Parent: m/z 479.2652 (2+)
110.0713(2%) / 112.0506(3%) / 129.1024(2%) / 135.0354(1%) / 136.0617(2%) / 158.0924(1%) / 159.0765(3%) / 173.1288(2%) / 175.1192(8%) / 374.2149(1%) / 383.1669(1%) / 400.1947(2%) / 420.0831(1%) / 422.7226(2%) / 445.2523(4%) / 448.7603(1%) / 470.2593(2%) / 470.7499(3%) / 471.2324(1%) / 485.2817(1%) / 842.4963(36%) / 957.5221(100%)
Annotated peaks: 175.1192 (y1 +R); 374.2149 (y3 +AQ); 445.2523 (y4 +A); 842.4963 (y8); 400.1947 (b4); 158.0924 (y1-NH3); 383.1669 (b4-NH3); 159.0765 (a2); 470.2593 (p-H2O^2+); 470.7499 (p-NH3^2+); 957.5221 (p)
Peptide: DAGRIAAQR
Match confidence: 0.99
PTMs: none
Share of listed intensity explained: 89%
Protein's organism: Homo sapiens
Precursor neutral mass: 956.516 Da

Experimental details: Organism: Homo sapiens. The sample: material: primary tumor tissue (colon); clinical group: colorectal adenocarcinoma; extract: HLA class I peptides (W6/32 immunoprecipitation). Proteolytic digestion was not part of the sample preparation. Tandem mass spectra were obtained on Orbitrap Ascend.